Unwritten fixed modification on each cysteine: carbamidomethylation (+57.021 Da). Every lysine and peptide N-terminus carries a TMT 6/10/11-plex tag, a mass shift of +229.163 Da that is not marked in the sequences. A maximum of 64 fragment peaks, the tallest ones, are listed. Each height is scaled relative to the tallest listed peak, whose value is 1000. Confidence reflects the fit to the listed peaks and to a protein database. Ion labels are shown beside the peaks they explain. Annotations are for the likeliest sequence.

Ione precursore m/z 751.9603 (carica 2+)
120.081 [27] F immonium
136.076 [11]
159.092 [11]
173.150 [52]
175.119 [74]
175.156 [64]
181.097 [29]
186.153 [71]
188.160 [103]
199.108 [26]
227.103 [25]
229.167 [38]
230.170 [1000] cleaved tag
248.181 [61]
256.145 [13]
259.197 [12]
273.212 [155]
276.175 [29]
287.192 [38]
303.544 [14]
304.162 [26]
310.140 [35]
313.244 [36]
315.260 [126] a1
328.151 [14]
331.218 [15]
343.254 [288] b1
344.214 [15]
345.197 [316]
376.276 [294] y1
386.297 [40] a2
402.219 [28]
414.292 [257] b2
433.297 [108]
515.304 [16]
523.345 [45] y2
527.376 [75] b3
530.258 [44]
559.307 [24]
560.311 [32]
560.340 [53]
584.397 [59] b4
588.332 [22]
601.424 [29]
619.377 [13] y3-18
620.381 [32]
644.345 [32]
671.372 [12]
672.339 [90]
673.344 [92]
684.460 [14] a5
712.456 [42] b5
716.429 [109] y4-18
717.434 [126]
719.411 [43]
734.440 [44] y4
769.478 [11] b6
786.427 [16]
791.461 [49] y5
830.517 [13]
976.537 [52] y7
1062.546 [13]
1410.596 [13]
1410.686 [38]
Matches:
#1 LALGQGPNFK [0.99]
Mods: only the fixed ones | Molecular formula: C64[13C]8H117N15[15N]2O17 | Calculated mass: 1501.9022 Da | Mass error: +2.5 ppm | Bond coverage: 8 of 9 | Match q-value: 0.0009 | Precursor neutral mass: 1501.906 Da

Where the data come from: Sampled organism(s): Emiliania huxleyi. Protein digestion was performed with trypsin. Setup: Q Exactive HF, HCD.